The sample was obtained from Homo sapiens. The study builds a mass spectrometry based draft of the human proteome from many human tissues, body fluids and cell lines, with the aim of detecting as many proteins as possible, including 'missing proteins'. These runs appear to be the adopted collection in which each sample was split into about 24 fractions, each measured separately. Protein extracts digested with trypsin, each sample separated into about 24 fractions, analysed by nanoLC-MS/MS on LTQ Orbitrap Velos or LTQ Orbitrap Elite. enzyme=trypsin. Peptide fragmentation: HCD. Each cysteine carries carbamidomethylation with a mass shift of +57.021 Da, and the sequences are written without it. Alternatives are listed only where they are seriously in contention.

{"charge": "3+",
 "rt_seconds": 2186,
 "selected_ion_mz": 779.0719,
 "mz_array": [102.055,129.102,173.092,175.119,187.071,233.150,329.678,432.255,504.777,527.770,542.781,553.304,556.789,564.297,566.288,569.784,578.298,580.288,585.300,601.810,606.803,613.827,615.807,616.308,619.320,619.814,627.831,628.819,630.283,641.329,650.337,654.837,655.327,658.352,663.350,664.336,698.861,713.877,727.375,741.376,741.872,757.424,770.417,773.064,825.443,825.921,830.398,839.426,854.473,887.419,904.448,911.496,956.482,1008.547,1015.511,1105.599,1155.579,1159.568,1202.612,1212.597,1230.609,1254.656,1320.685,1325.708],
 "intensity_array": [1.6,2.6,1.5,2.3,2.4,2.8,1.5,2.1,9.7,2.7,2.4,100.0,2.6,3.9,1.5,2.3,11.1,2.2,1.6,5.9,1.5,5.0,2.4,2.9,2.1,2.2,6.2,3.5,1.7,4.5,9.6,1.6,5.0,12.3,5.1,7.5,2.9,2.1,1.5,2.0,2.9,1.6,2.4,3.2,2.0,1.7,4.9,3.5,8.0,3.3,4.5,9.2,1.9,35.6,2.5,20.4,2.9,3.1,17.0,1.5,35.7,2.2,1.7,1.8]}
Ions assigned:
* 175.12 = y1 +R
* 432.26 = y4 +GSI
* 658.35 = y6 +PE
* 329.68 = y6 2+
* 757.42 = y7 +V
* 854.47 = y8 +P
* 911.50 = y9 +G
* 1008.55 = y10 +P
* 504.78 = y10 2+
* 1105.60 = y11 +P
* 553.30 = y11 2+
* 1320.69 = y14 +GSA
* 187.07 = b2 +[+42.0106]-SG
* 630.28 = b6
* 830.40 = b8 +SL
* 887.42 = b9 +G
* 1015.51 = b10 +K
* 1159.57 = b12 +GS
* 580.29 = b12 2+
* 1230.61 = b13 +A
* 615.81 = b13 2+
* 664.34 = b14 2+ +P
* 741.38 = b16 2+ +PG
* 839.43 = b18 2+ +PV
* 641.33 = y6-NH3
* 527.77 = b11-H2O 2+
* 1212.60 = b13-H2O
* 606.80 = b13-H2O 2+
* 655.33 = b14-H2O 2+
* 102.06 = a1
* 1202.61 = a13
* 773.06 = prec-H2O 3+
* 616.31 = b13 2+ M+1
* 741.87 = b16 2+ M+1
Peptide candidates:
  [+42.0106]-SGESARSLGKGSAPPGPVPEGSIR (99%)
Modifications: acetylation on the N-terminus | Monoisotopic mass: 2334.1928 Da | Precursor mass error: +0.5 ppm | Intensity explained: 76% | Bond coverage: 14 of 23 | Protein match: Glutathione S-transferase omega-1 (GSTO1, P78417) | Residues: 2-25 | Order not fixed by the main ion series: S1-G2, E3-R6, S7-L8, G11-S12, P19-E20, G21-I23